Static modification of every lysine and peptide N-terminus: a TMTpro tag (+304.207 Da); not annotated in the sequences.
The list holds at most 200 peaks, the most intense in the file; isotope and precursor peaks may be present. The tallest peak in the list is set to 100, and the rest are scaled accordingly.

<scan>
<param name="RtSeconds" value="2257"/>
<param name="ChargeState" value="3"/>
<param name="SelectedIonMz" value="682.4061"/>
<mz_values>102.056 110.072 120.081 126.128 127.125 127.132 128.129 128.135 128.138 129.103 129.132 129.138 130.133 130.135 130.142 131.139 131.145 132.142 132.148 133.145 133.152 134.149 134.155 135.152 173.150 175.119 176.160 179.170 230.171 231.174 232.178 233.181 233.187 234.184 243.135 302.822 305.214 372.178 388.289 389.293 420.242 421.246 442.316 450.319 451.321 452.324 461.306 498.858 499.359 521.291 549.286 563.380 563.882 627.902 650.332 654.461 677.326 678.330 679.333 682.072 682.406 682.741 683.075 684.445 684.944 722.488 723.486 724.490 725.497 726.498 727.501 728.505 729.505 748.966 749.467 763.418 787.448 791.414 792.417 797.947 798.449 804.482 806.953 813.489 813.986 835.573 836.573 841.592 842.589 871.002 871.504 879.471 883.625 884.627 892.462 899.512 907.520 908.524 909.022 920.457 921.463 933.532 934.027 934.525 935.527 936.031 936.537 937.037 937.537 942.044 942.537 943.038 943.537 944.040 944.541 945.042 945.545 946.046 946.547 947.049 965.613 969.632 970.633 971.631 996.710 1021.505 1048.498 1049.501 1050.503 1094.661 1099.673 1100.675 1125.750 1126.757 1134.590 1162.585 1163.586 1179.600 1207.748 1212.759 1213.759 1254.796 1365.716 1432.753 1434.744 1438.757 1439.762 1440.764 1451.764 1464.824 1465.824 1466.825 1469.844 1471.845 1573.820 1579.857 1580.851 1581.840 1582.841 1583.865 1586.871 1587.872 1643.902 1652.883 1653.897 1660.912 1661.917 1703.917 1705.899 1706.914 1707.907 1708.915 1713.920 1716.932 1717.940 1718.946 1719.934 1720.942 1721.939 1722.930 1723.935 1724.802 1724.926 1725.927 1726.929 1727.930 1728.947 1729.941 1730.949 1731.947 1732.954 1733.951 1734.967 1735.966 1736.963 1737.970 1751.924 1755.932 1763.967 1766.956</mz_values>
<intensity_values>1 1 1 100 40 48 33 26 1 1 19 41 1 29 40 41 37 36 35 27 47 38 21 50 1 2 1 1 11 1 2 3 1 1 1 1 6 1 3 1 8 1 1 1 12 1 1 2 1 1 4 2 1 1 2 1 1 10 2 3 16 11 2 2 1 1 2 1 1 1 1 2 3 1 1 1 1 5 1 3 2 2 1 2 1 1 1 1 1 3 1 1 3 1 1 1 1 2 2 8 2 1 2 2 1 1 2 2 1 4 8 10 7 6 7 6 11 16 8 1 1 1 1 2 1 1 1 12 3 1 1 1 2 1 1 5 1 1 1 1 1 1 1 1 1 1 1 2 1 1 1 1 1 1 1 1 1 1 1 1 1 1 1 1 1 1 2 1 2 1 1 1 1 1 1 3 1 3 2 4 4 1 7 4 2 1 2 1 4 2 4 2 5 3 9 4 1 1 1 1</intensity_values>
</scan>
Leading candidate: DEELEEIKK [secure, 99%]
Modified residues: only the fixed ones | Error: +4.4 ppm | Share of listed intensity explained: 77% | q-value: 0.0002 | Protein match: Calcineurin B homologous protein 1 (Chp1, P61022) | Residues: 11-19 | Organism: Mus musculus | Precursor neutral mass: 2044.196 Da
Labelled peaks: 451.321 y(1) | 883.625 y(2) | 442.316 y(2)(2+) | 996.710 y(3) | 498.858 y(3)(2+) | 1125.750 y(4) | 563.380 y(4)(2+) | 1254.796 y(5) | 627.902 y(5)(2+) | 684.445 y(6)(2+) | 748.966 y(7)(2+) | 813.489 y(8)(2+) | 420.242 b(1) | 549.286 b(2) | 678.330 b(3) | 791.414 b(4) | 920.457 b(5) | 1049.501 b(6) | 1162.585 b(7) | 797.947 b(8)(2+) | 804.482 y(8)-18(2+) | 521.291 a(2) | 650.332 a(3) | 763.418 a(4) | 892.462 a(5) | 1021.505 a(6) | 1134.590 a(7) | 682.406 precursor(3+) | 372.178 internal EEL | 102.056 E immonium | 305.214 cleaved tag | 126.128 reporter | 127.125 reporter | 127.132 reporter | 128.129 reporter | 128.135 reporter | 128.138 reporter | 129.132 reporter | 129.138 reporter | 130.133 reporter | 130.135 reporter | 130.142 reporter | 131.139 reporter | 131.145 reporter | 132.142 reporter | 132.148 reporter | 133.145 reporter | 133.152 reporter | 134.149 reporter | 134.155 reporter | 135.152 reporter | 421.246 b(1) iso1 | 452.324 y(1) iso1 | 499.359 y(3)(2+) iso1 | 563.882 y(4)(2+) iso1 | 679.333 b(3) iso1 | 682.741 precursor(3+) iso1 | 683.075 precursor(3+) iso2 | 684.944 y(6)(2+) iso1 | 749.467 y(7)(2+) iso1 | 792.417 b(4) iso1 | 798.449 b(8)(2+) iso1 | 813.986 y(8)(2+) iso1 | 884.627 y(2) iso1 | 921.463 b(5) iso1 | 1050.503 b(6) iso1 | 1126.757 y(4) iso1 | 1163.586 b(7) iso1

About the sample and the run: Sample from Mus musculus. Recorded for this sample: run type: fraction series; material: liver; fraction: 22. The proteins were cleaved with trypsin. The instrument was Orbitrap Exploris 480, and the fragmentation method was HCD.